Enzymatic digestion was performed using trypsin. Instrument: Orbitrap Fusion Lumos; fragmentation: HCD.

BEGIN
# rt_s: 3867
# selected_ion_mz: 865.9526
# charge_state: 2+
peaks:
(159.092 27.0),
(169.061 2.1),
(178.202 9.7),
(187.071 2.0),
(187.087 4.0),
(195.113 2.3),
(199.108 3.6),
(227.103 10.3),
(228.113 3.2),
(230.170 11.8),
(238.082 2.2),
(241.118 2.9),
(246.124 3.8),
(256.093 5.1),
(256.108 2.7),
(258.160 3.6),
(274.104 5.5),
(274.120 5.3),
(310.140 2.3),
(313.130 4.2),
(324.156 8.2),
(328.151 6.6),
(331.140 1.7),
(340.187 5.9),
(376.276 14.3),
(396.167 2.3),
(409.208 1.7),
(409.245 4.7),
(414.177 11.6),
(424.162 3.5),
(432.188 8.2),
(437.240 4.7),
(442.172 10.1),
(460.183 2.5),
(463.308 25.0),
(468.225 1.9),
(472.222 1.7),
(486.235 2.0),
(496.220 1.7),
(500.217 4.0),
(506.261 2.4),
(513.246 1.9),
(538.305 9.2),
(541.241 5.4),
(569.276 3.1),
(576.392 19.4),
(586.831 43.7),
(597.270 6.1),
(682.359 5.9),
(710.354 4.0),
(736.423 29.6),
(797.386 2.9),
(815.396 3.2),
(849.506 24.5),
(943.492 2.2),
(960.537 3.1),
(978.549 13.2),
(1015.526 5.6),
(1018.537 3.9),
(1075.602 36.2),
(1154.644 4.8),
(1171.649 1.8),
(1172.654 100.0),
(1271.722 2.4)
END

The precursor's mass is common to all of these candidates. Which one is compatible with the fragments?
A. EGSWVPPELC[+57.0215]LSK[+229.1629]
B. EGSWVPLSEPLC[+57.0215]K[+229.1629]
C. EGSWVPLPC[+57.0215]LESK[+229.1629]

Answer: A
b and y ions matched in the spectrum: 14 for A, 9 for B and 10 for C.

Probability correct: 0.99
Peak assignments:
mz,ion
159.092,immonium W
169.061,b2-18
187.071,b2
195.113,PP internal
199.108,PE-28 internal
227.103,PE internal
230.170,tag ion
246.124,SW-28 internal
256.093,b3-18
256.108,SW-18 internal
274.104,b3
274.120,SW internal
313.130,GSW-18 internal
324.156,PPE internal
331.140,GSW internal
340.187,PEL internal
376.276,y1
432.188,a4
437.240,PPEL internal
442.172,b4-18
460.183,b4
463.308,y2
500.217,PELC[+57.0215] internal
538.305,y7^2
541.241,b5-18
576.392,y3
586.831,y8^2
597.270,PPELC[+57.0215] internal
710.354,PPELC[+57.0215]L internal
736.423,y4
849.506,y5
960.537,y6-18
978.549,y6
1075.602,y7
1154.644,y8-18
1172.654,y8
1271.722,y9